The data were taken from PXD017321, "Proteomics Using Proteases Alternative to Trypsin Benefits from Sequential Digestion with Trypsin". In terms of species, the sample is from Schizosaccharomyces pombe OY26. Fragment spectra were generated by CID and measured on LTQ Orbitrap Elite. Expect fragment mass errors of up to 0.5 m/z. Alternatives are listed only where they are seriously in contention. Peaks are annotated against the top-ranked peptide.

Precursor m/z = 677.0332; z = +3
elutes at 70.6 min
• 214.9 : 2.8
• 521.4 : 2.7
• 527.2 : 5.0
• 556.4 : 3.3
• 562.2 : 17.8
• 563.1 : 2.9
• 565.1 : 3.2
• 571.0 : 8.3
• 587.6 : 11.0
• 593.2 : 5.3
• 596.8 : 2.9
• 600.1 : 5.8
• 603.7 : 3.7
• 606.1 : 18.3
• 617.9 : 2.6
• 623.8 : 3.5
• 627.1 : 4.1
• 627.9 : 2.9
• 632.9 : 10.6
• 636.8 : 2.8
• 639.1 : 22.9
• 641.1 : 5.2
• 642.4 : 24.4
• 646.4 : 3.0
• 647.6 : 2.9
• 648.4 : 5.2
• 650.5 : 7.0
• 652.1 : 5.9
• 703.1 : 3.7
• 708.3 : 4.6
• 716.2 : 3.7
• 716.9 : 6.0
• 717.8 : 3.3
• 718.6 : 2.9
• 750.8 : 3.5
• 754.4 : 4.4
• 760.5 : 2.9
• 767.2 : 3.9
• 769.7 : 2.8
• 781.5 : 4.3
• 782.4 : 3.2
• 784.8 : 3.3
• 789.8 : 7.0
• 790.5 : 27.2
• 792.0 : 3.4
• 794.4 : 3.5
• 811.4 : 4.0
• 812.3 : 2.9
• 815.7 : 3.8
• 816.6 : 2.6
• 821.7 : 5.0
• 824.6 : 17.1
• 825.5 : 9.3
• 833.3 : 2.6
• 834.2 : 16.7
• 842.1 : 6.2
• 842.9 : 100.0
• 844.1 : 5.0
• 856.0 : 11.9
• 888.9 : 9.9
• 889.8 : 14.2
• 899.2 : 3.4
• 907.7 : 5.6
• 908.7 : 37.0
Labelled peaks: 842.9 is y14(2+), 562.2 is y14(3+), 639.1 is y16(3+), 824.6 is b14(2+), 888.9 is b15(2+), 642.4 is b16(3+), 632.9 is y16-18(3+)
Proposed sequence: DVMPGVRKVLRHMKEFS, 90%
Mods: none
Calculated monoisotopic mass: 2028.0761 Da
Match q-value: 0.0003
Protein: Glucose-6-phosphate isomerase (pgi1, P78917)
Residues: 122-138
Organism: Schizosaccharomyces pombe
Observed mass: 2028.078 Da